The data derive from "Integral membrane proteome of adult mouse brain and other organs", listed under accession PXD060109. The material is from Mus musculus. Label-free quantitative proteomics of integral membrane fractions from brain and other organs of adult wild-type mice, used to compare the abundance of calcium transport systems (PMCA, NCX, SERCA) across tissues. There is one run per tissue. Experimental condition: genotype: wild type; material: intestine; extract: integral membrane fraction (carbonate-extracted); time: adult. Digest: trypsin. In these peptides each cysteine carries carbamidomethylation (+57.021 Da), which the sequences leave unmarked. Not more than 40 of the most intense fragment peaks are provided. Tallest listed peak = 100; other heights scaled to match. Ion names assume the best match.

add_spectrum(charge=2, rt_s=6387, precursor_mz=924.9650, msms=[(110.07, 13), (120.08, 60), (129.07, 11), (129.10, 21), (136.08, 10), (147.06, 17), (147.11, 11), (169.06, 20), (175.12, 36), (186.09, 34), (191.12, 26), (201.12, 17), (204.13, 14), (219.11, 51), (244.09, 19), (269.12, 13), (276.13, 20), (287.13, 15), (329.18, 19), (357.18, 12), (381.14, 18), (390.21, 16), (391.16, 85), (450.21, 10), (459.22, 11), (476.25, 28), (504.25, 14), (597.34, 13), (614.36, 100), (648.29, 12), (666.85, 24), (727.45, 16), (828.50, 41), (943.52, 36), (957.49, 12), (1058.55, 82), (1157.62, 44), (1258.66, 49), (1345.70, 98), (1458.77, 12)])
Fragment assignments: 175.12: y1 +R, 614.36: y5, 727.45: y6 +L, 828.50: y7 +T, 943.52: y8 +D, 1058.55: y9 +D, 1157.62: y10 +V, 1258.66: y11 +T, 1345.70: y12 +S, 219.11: b2 +FA, 276.13: b3 +G, 391.16: b4 +D, 504.25: b5 +I, 597.34: y5-NH3, 191.12: a2, 476.25: a5, 129.07: internal-AG, 201.12: internal-IS, 244.09: internal-AGD, 357.18: internal-AGDI, 120.08: imm(F)
Ranked matches:
  FAGDISTVDDTLPQTLR - 90%
Chemical formula: C80H129N21O29 | Monoisotopic mass: 1847.9265 Da | Precursor mass error: -6.0 ppm | Bond coverage: 12 of 16 | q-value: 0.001 | Protein: ATP-binding cassette sub-family C member 2 (Abcc2, Q8VI47) | Organism: Mus musculus | Order not fixed by the main ion series: F1-A2, P13-L16